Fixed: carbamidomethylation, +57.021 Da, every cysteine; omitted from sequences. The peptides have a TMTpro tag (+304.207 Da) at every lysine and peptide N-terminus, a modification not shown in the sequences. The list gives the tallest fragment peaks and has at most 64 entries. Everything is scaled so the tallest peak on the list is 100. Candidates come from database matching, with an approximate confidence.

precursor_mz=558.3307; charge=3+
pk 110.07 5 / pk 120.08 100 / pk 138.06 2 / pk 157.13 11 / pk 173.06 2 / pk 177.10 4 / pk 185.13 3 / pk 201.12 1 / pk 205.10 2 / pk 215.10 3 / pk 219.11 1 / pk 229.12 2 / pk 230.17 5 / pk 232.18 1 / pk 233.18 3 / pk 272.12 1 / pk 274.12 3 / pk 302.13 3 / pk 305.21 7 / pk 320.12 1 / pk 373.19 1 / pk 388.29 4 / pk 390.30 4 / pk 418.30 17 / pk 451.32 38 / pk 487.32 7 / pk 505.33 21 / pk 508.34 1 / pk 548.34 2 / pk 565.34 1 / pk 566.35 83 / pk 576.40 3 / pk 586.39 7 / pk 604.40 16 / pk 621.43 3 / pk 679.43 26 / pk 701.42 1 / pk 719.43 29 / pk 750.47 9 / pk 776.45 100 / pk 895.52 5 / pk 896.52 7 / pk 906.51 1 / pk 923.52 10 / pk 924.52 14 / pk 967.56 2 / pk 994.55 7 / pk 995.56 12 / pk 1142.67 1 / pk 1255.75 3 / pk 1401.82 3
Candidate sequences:
- LSVDGFAIDK | confident, 99%
Modified residues: only the fixed ones; Molecular formula: C64[13C]14H127N13[15N]4O22; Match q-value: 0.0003; Taxon: Python bivittatus; Neutral mass: 1671.970 Da; Order not shown by the fragments: none
Peak annotations: 451.32 is y1, 566.35 is y2, 679.43 is y3, 750.47 is y4, 418.30 is b1, 505.33 is b2, 604.40 is b3, 719.43 is b4, 776.45 is b5, 923.52 is b6, 994.55 is b7, 548.34 is y2-H2O, 487.32 is b2-H2O, 586.39 is b3-H2O, 701.42 is b4-H2O, 390.30 is a1, 576.40 is a3, 895.52 is a6, 157.13 is internal AI-CO, 173.06 is internal DG, 177.10 is internal GF-CO, 185.13 is internal AI, 201.12 is internal ID-CO, 205.10 is internal GF, 215.10 is internal VD, 219.11 is internal FA, 229.12 is internal ID, 272.12 is internal VDG, 302.13 is internal SVD, 320.12 is internal DGF, 120.08 is Imm-F, 305.21 is whole tag

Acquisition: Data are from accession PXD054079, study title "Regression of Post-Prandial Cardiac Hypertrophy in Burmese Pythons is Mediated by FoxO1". The material is from Python bivittatus. The sample: material: heart ventricle tissue; mixed: pooled feeding timepoints (TMT multiplex). The sample was digested using trypsin. Instrument for these spectra: Q Exactive HF-X. Processing: isotope clusters collapsed and converted to charge 1; other peaks left as measured.